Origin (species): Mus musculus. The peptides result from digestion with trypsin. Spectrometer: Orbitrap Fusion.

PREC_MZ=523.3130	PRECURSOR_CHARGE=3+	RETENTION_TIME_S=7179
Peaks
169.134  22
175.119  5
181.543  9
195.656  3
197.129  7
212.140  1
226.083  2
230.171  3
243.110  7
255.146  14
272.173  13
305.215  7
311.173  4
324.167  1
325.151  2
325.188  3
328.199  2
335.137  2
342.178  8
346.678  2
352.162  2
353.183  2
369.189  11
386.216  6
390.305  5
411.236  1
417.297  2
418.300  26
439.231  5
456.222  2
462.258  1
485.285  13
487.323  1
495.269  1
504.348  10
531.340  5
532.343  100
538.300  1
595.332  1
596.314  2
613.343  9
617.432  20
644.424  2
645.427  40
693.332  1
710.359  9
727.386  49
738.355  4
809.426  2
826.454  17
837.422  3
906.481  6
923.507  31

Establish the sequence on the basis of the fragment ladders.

The precursor at m/z 523.3130 with charge 3+ has a neutral mass of 1566.917 Da.

The y ladder begins at 19.018 (water plus a proton) and is read from the C-terminus:
y1 175.119: +156.101 = R
y2 272.173: +97.054 = P
y3 386.216: +114.043 = N
y4 485.285: +99.069 = V
y5 613.343: +128.058 = Q
y6 727.386: +114.043 = N
y7 826.454: +99.068 = V
y8 923.507: +97.053 = P
Interval from the last y ion to the full peptide (MH+): 644.42 = residues not identified by this step

b ladder (N-terminus first), start = proton (1.007):
b1 418.300: +417.293 = L/I with the terminal +304.21
b2 532.343: +114.043 = N
b3 645.427: +113.084 = L/I

The matching sequence is [TMTpro]-LNIPVNQVNPR, which has a calculated mass of 1566.917 Da. The masses do not tell L from I, so that choice is not read from the ladders.

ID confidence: secure, 99%
Fragment assignments:
169.134,PV-CO internal
175.119,y1
197.129,PV internal
243.110,NQ internal
255.146,y2-NH3
272.173,y2
305.215,intact tag
311.173,PVN internal
325.188,NIP internal
342.178,VNQ internal
369.189,y3-NH3
386.216,y3
390.305,a1
418.300,b1
439.231,PVNQ internal
456.222,NQVN internal
462.258,y8++
485.285,y4
504.348,a2
532.343,b2
538.300,PVNQV internal
596.314,y5-NH3
613.343,y5
617.432,a3
645.427,b3
710.359,y6-NH3
727.386,y6
809.426,y7-NH3
826.454,y7
906.481,y8-NH3
923.507,y8